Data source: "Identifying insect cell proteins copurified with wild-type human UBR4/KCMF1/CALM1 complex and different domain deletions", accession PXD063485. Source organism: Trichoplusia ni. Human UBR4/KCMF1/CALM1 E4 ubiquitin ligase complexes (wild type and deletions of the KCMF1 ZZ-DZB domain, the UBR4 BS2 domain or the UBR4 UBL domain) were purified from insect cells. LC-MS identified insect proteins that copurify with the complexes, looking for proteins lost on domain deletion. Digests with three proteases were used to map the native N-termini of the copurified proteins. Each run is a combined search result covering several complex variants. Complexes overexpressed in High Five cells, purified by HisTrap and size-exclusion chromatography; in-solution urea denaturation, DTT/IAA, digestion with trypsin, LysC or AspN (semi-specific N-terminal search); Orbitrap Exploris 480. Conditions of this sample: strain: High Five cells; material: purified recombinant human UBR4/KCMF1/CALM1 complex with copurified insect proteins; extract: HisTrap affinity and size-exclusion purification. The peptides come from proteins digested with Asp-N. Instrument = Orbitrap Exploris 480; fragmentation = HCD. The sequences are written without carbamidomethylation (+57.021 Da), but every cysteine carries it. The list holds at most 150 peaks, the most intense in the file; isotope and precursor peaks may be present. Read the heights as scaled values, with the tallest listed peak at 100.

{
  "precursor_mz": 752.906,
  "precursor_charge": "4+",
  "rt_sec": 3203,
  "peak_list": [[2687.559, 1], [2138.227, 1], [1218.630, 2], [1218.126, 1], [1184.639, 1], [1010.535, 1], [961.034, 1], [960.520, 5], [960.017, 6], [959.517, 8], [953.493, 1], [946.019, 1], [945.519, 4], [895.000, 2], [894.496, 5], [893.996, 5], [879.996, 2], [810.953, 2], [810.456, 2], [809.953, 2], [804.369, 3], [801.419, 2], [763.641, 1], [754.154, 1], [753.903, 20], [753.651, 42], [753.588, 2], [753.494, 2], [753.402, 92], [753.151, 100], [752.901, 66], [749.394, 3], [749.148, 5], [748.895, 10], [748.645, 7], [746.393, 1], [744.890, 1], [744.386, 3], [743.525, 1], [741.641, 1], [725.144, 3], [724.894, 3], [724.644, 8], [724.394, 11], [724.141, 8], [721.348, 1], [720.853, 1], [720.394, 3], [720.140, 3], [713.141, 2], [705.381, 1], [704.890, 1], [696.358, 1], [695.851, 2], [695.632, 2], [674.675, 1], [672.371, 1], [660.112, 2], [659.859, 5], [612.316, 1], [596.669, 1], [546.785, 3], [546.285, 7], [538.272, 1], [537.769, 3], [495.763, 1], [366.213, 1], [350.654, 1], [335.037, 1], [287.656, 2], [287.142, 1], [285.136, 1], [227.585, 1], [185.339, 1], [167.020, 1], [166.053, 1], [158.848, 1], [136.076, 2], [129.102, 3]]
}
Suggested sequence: DKEHRAPRPHLAPLPAMPPPPERRQD (probable, 90%)
PTMs: none; Elemental formula: C131H210N44O36S; Bonds covered: 9 of 25; Taxon: Trichoplusia ni; Measured neutral mass: 3007.595 Da; Residues the ladder does not order: K2-E3, H4-R8, P9-A12, P13-L14, P15-A16, P19-E22, R23-D26
Assignments: 287.656 y4(2+); 495.763 b8(2+); 537.769 y9-NH3(2+); 538.272 y9-NH3(2+) 13C; 546.285 y9(2+); 546.785 y9(2+) 13C; 659.859 y23(4+); 660.112 y23(4+) 13C; 672.371 b18(3+); 695.851 y12(2+); 696.358 y12(2+) 13C; 704.890 b12(2+); 724.141 y25(4+); 724.394 y25(4+) 13C; 724.644 y25(4+) 13C2; 724.894 y25(4+) 13C3; 748.645 parent-NH3(4+); 748.895 parent-NH3(4+) 13C; 749.148 parent-NH3(4+) 13C2; 749.394 parent-NH3(4+) 13C3; 752.901 parent(4+); 753.151 parent(4+) 13C; 753.402 parent(4+) 13C2; 753.651 parent(4+) 13C3; 809.953 b14(2+); 810.456 b14(2+) 13C; 810.953 b14(2+) 13C2; 893.996 b16(2+); 894.496 b16(2+) 13C; 895.000 b16(2+) 13C2; 959.517 b17(2+); 960.017 b17(2+) 13C; 960.520 b17(2+) 13C2